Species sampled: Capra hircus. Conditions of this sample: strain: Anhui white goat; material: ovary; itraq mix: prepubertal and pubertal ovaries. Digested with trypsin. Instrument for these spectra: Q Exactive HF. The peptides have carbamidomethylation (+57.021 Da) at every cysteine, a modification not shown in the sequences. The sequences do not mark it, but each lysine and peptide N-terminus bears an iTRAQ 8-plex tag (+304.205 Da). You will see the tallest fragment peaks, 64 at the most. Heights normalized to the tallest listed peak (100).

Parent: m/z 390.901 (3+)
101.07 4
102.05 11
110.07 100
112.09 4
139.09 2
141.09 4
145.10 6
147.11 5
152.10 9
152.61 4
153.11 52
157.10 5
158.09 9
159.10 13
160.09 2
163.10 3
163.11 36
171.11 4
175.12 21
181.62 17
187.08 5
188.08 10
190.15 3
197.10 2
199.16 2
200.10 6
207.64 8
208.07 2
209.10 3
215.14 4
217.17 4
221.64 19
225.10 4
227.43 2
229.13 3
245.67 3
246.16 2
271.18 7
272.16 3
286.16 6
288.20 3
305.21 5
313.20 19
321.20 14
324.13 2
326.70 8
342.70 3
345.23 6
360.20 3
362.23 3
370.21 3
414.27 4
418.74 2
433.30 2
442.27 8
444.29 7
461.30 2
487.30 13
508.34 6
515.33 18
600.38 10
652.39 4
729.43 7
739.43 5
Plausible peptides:
* HELAQLR: 90%
Modified residues: only the fixed ones
Chemical formula: C44[13C]7H87N16[15N]O14
Calculated mass: 1169.6824 Da
Bonds covered: 5 of 6
Observed mass: 1169.681 Da
Residues the ladder does not order: A4-Q5
Fragment annotation:
- 110.07: imm(H)
- 175.12: y1
- 221.64: b1^2+
- 487.30: y4
- 102.05: imm(E)
- 600.38: y5
- 158.09: y1-NH3
- 442.27: b1
- 729.43: y6
- 271.18: y2-NH3
- 286.16: b2^2+
- 101.07: imm(Q)
- 112.09: imm(R-NH3)
- 414.27: a1
- 288.20: y2
- 342.70: b3^2+